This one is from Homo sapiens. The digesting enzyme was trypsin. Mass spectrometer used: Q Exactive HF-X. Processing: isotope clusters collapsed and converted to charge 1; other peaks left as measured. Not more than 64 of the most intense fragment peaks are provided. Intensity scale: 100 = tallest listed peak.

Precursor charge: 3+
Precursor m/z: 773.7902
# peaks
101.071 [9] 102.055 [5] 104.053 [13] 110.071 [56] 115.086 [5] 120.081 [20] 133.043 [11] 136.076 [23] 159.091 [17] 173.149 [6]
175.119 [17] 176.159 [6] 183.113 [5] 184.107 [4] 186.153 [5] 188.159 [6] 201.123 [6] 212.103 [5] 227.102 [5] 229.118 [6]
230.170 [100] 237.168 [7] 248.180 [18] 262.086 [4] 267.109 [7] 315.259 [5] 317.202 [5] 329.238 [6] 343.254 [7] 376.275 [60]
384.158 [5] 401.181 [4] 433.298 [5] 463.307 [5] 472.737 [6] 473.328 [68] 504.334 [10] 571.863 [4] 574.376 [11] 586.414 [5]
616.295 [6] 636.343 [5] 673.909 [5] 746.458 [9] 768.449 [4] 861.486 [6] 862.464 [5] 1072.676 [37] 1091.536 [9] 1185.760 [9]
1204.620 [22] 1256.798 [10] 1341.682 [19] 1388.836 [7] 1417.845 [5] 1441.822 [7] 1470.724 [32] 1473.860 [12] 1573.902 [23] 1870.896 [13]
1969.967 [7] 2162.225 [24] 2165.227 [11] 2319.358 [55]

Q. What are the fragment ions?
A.
y1+ +K[TMT6plex] 376.28
y2+ +Q 504.33
y4+ +LE 746.46
y5+ +D 861.49
b1+ +[TMT6plex]-S 317.20
b6+ 1072.68
b7+ +L 1185.76
b8+ +A 1256.80
b11+ +MAD 1573.90
precursor+ 2319.36
imm Q 101.07
imm E 102.06
imm M 104.05
tag ion 230.17

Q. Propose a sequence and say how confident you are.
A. [TMT6plex]-SIGLK[TMT6plex]DLAMADLEQK[TMT6plex] [0.99]

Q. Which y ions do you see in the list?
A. y1, y2, y4 and y5.

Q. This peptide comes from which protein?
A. TNF receptor-associated factor 2 (TRAF2, Q12933), residues 327 to 341.

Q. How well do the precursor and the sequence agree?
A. The m/z calculates to 773.7902, so the error is 0.0 ppm.

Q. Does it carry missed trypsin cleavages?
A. Cleavage was missed after K5, for a total of 1.